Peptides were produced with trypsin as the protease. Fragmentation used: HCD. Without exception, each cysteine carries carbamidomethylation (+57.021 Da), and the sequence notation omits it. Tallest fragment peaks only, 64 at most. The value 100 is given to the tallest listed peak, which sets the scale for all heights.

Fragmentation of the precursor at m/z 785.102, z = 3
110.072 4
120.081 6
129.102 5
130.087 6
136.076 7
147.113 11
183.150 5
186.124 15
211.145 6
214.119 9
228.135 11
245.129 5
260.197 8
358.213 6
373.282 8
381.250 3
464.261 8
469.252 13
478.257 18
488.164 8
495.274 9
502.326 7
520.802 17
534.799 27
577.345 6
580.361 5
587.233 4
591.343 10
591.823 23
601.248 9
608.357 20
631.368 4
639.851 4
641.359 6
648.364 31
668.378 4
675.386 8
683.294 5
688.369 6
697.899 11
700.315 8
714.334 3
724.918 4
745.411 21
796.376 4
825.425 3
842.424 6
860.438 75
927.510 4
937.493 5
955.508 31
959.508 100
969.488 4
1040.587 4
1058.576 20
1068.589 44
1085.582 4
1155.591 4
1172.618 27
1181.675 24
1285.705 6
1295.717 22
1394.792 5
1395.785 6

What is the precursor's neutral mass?
The neutral mass is 2352.284 Da, from (m/z − 1.00728) × 3.

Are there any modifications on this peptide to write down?
No, there is none to report.

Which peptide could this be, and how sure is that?
LPFIHPSYLLNVVDNEELIK (confidence 99%)

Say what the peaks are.
  110.07 H immonium
  120.08 F immonium
  129.10 y1-H2O
  130.09 y1-NH3
  136.08 Y immonium
  147.11 y1
  183.15 a2
  186.12 NV-CO internal
  211.15 b2
  214.12 NV internal
  228.14 LN internal
  245.13 PF internal
  260.20 y2
  358.21 b3
  373.28 y3
  469.25 b8-H2O²⁺
  478.26 b8²⁺
  488.16 DNEE internal
  495.27 PFIH internal
  502.33 y4
  534.80 b9²⁺
  580.36 a5
  591.34 b10²⁺
  608.36 b5
  631.37 y5
  639.85 b11-NH3²⁺
  648.36 b11²⁺
  688.37 PSYLLN internal
  697.90 b12²⁺
  745.41 y6
  842.42 y7-H2O
  860.44 y7
  927.51 a8
  937.49 b8-H2O
  955.51 b8
  959.51 y8
  1058.58 y9
  1068.59 b9
  1155.59 y10-NH3
  1172.62 y10
  1181.68 b10
  1285.71 y11
  1295.72 b11
  1394.79 b12
  1395.79 b12 isotope

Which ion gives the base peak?
Ion y8 is the peak at m/z 959.508: the last 8 residues (VDNEELIK), charge 1+.

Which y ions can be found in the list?
y1, y2, y3, y4, y5, y6, y7, y8, y9, y10 and y11.